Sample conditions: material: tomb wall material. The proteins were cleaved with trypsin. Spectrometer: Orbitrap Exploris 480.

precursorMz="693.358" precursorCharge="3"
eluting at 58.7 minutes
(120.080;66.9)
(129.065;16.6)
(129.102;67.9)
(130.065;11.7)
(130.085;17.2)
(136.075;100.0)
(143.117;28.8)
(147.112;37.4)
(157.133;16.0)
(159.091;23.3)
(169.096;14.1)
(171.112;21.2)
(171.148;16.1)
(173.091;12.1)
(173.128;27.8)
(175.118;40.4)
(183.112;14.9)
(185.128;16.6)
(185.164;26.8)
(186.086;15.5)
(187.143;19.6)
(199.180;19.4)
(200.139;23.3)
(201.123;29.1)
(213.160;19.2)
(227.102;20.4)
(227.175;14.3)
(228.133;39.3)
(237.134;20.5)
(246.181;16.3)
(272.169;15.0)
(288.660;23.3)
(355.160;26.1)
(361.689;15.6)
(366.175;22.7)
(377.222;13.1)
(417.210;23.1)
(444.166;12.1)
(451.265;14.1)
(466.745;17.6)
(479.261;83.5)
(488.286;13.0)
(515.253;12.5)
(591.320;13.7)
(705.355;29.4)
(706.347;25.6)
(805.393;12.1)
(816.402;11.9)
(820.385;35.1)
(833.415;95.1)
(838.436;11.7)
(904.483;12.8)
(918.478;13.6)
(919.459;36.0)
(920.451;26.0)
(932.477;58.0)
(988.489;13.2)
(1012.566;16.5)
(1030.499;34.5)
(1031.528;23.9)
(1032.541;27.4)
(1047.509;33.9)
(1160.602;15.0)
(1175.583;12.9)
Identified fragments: 147.112: y1, 246.181: y2, 377.222: y3, 591.320: y5, 706.347: y6, 820.385: y7, 919.459: y8, 1047.509: y9, 237.134: b2, 366.175: b3, 479.261: b4, 288.660: b5++, 705.355: b6, 833.415: b7, 417.210: b7++, 932.477: b8, 466.745: b8++, 129.102: y1-H2O, 130.085: y1-NH3, 1030.499: y9-NH3, 515.253: y9-H2O++, 451.265: a4, 904.483: a8, 355.160: internal PEQ
Possible identities: {"HVEIPEQVVQVNDDVMVK": "99%"}
Modified residues: none
Elemental formula: C90H148N24O30S
Monoisotopic mass: 2077.0514 Da
Cleavages seen: 15 of 17
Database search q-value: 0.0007
Neutral mass: 2077.052 Da